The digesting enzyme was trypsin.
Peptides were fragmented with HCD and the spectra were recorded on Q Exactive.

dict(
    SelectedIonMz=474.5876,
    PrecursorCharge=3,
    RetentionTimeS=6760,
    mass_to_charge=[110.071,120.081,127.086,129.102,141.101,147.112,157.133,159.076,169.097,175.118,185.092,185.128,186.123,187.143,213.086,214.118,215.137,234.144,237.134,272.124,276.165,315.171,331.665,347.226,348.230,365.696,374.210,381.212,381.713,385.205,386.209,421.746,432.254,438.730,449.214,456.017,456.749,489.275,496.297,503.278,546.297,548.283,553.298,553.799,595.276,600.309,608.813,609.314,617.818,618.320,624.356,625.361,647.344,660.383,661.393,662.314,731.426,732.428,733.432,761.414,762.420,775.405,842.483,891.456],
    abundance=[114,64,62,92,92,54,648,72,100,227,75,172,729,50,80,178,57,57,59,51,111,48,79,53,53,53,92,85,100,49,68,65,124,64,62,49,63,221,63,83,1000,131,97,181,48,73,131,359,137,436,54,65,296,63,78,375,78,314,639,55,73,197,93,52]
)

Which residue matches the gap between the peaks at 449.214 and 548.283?
The gap comes to 99.069. The residue that fits is valine (V), residue mass 99.068.

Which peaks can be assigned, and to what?
110.07 H immonium, 175.12 y(1)+, 185.09 a(2)+, 213.09 b(2)+, 214.12 internal-GGV, 276.17 y(2)+, 315.17 y(7)-H2O++, 331.67 b(6)++, 432.25 y(4)+, 438.73 b(8)++, 449.21 b(4)+, 489.28 y(5)+, 546.30 y(6)+, 548.28 b(5)+, 647.34 y(7)+, 660.38 internal-PVHVNI, 775.41 b(7)+

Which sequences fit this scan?
DPVHVNITGGGVTR (prob. 99%)

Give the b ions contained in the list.
b2, b4, b5, b6, b7 and b8.

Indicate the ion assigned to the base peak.
m/z: 546.297 | Ion: y(6)+ | Description: the last 6 residues (GGGVTR), charge 1+

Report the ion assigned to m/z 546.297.
The peak at m/z 546.297 is the ion y(6)+, which here means the last 6 residues (GGGVTR), charge 1+.